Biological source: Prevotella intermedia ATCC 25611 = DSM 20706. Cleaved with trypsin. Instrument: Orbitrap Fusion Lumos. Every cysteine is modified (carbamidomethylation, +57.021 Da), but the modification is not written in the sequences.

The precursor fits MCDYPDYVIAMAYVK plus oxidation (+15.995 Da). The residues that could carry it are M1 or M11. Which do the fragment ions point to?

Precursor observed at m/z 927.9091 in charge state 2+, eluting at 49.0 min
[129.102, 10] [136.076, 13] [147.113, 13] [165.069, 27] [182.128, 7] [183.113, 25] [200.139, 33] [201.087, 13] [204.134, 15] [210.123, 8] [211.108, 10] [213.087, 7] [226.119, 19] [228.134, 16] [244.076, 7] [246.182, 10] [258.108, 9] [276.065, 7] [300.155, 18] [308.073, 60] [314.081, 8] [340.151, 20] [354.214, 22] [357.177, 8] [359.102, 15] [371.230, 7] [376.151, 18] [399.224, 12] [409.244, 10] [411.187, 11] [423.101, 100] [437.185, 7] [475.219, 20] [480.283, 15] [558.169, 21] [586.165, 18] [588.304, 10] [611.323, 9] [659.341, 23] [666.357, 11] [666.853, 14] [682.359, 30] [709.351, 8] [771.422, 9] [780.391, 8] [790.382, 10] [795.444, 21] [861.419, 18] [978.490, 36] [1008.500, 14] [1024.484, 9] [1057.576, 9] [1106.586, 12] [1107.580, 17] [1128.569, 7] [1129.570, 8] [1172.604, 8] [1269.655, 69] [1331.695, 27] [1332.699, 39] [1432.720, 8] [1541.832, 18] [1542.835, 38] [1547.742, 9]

Assigned site M1: M(ox)CDYPDYVIAMAYVK. Placement on M1 fits b2 at 308.073, b3 at 423.101 and y11 at 1269.655; placement on M11 does not.

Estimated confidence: 0.99
Peak identities: b3 = 423.10; y11 = 1269.66; b2 = 308.07; y6 = 682.36; int. PDYVIA = 659.34; a4 = 558.17; y7 = 795.44; int. PDYV = 475.22; int. DYP = 376.15; b4 = 586.17; b3-CH4SO = 359.10; y4 = 480.28; y1 = 147.11; imm Y = 136.08; y2 = 246.18; y3 = 409.24; y1-H2O = 129.10; int. PDYVI = 588.30; y9 = 1057.58; y5 = 611.32; y13 = 1547.74; y12 = 1432.72; y10 = 1172.60; b2-CH4SO = 244.08; int. AMAY = 437.19
Looks chimeric with: QVEAEGIAIDVLPLPQKPTDFSGAVGK, charge 3, m/z 927.17; its peaks: y2 = 204.13; b2 = 228.13; b3 = 357.18; y8 = 780.39; y10 = 978.49; y11 = 1106.59; y13 = 1331.70; y15 = 1541.83